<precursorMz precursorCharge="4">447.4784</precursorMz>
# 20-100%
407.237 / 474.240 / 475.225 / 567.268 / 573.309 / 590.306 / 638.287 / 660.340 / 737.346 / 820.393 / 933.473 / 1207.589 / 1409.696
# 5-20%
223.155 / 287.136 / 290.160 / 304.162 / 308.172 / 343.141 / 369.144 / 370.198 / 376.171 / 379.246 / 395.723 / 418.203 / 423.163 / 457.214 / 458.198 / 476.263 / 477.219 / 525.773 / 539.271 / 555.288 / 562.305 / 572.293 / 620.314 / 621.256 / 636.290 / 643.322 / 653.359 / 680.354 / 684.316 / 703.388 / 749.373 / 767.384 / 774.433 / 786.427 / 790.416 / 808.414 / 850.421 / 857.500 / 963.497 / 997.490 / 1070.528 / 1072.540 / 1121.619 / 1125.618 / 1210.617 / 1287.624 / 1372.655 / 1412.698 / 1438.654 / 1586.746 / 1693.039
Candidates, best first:
- SLITTHHLM(+15.99)VYGNER | 99%
Modified residues: oxidation on M9 | Chemical formula: C77H123N23O24S | Intensity explained: 40% | Bonds covered: 11 of 14 | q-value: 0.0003 | Taxon: Mus musculus | Observed mass: 1785.884 Da | Order taken from the database: I3-T4, L8-M9, E14-R15
Annotated peaks: 287.136 y2-NH3+; 304.162 y2+; 376.171 int THH; 418.203 y3+; 457.214 y4-H2O+; 458.198 y4-NH3+; 475.225 y4+; 477.219 int TTHH; 525.773 b9++; 621.256 y5-NH3+; 636.290 y10++; 638.287 y5+; 653.359 b6+; 737.346 y6+; 790.416 b7+; 820.393 y7-CH4SO+; 850.421 y14++; 933.473 y8-CH4SO+; 997.490 y8+; 1070.528 y9-CH4SO+; 1207.589 y10-CH4SO+; 1372.655 y11+; 1409.696 y12-CH4SO+; 1586.746 y13+

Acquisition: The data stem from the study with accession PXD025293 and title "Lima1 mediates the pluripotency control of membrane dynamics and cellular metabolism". Sample from Mus musculus. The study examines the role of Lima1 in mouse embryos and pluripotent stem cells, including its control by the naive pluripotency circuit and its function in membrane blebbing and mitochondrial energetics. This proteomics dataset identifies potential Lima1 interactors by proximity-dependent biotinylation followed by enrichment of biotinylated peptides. Recorded for this sample: treatment: proximity-dependent biotinylation of Lima1 interactors; extract: anti-biotin antibody enrichment of biotinylated peptides. The protease here was trypsin. Instrument used: timsTOF Pro. Charge deconvolution was applied to those fragments whose charge was readable.